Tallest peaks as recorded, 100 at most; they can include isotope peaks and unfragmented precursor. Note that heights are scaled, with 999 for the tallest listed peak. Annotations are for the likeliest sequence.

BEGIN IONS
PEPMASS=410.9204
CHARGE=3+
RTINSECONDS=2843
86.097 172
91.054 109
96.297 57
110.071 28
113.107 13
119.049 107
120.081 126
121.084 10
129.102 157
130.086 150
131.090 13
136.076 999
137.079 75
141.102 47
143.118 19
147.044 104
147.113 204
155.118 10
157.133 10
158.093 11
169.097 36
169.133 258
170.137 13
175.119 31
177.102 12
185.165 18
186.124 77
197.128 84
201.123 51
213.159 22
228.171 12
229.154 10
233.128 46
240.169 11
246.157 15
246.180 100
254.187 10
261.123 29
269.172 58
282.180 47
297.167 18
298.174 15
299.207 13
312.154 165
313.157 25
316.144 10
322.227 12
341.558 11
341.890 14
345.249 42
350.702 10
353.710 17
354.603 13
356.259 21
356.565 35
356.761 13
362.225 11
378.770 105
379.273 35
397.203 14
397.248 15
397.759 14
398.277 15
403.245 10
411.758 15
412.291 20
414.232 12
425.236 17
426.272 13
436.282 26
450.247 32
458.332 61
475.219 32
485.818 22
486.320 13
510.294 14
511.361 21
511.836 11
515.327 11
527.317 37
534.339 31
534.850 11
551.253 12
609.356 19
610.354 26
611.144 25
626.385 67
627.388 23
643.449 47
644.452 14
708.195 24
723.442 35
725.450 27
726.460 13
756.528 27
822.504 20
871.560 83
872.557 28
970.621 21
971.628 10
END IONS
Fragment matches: 147.113 is y1 | 246.180 is y2 | 345.249 is y3 | 458.332 is y4 | 643.449 is y5 | 322.227 is y5^2 | 756.528 is y6 | 378.770 is y6^2 | 871.560 is y7 | 436.282 is y7^2 | 970.621 is y8 | 485.818 is y8^2 | 534.339 is y9^2 | 356.565 is y9^3 | 261.123 is b2 | 475.219 is b4 | 129.102 is y1-18 | 130.086 is y1-17 | 228.171 is y2-18 | 229.154 is y2-17 | 233.128 is a2 | 169.133 is internal-PV-28 | 185.165 is internal-LV-28 | 197.128 is internal-PV | 213.159 is internal-LV | 299.207 is internal-LK[+57.0215] | 312.154 is internal-PVD | 398.277 is internal-K[+57.0215]LV | 412.291 is internal-LK[+57.0215]L | 414.232 is internal-DLK[+57.0215] | 425.236 is internal-PVDL | 511.361 is internal-LK[+57.0215]LV | 527.317 is internal-DLK[+57.0215]L | 610.354 is internal-PVDLK[+57.0215] | 723.442 is internal-PVDLK[+57.0215]L | 86.097 is imm(L/I) | 136.076 is imm(Y) | 131.090 is y1-17 13C | 137.079 is imm(Y) 13C | 170.137 is internal-PV-28 13C | 313.157 is internal-PVD 13C | 379.273 is y6^2 13C | 486.320 is y8^2 13C | 644.452 is y5 13C | 872.557 is y7 13C | 971.628 is y8 13C
Shortlist:
1. YPVDLK[+57.0215]LVVK, 90%
Modified residues: carbamidomethylation on K6; Share of listed intensity explained: 69%; Backbone bonds with an ion: 9 of 9; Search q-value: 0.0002; Precursor neutral mass: 1229.739 Da; Order not fixed by the main ion series: none

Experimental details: Taxonomy: Escherichia coli. The proteins underwent trypsin digestion. Measured on Q Exactive (HCD).